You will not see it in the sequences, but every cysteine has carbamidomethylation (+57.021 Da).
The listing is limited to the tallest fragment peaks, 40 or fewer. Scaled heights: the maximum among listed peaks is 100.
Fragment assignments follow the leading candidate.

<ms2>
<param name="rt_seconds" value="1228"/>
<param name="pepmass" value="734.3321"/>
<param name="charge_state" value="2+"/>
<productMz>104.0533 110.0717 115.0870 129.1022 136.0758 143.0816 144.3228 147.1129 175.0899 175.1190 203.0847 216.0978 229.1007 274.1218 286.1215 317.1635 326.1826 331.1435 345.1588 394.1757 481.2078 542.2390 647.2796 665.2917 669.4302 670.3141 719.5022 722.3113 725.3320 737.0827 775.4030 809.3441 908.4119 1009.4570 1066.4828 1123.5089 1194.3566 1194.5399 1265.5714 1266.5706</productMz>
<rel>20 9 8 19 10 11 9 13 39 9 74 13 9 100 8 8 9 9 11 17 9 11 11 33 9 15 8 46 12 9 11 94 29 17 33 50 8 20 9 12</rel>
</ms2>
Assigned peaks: 104.0533 immonium M, 115.0870 AA-CO internal, 129.1022 y(1)-H2O, 143.0816 AA internal, 147.1129 y(1), 175.0899 a(2), 203.0847 b(2), 216.0978 GGT internal, 274.1218 b(3), 317.1635 a(4), 345.1588 b(4), 394.1757 y(3), 481.2078 y(4), 542.2390 b(7)-H2O, 647.2796 y(6)-H2O, 665.2917 y(6), 722.3113 y(7), 725.3320 prec-H2O++, 809.3441 y(8), 908.4119 y(9), 1009.4570 y(10), 1066.4828 y(11), 1123.5089 y(12), 1194.5399 y(13), 1265.5714 y(14), 1266.5706 y(14) iso1
Proposed sequence: MAAAGGTVSGPSSSCK - confident
Elemental formula: C57H98N18O23S2; Calculated monoisotopic mass: 1466.6494 Da; Precursor mass error: +0.2 ppm; Matched intensity: 84%; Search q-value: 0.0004; Protein: E3 ubiquitin-protein ligase (HECTD1, A0A671UDV7); Residues: 240-255; Species: Sparus aurata; Measured neutral mass: 1466.650 Da; Order taken from the database: M1-A2, P11-S12, S14-C15

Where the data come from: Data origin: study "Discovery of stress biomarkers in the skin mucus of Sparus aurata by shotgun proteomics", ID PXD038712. The sample is from Sparus aurata. Conditions of this sample: material: skin mucus; treatment: hypoxia. Protease for the digest: trypsin. The mass spectrometer used for acquisition was Q Exactive.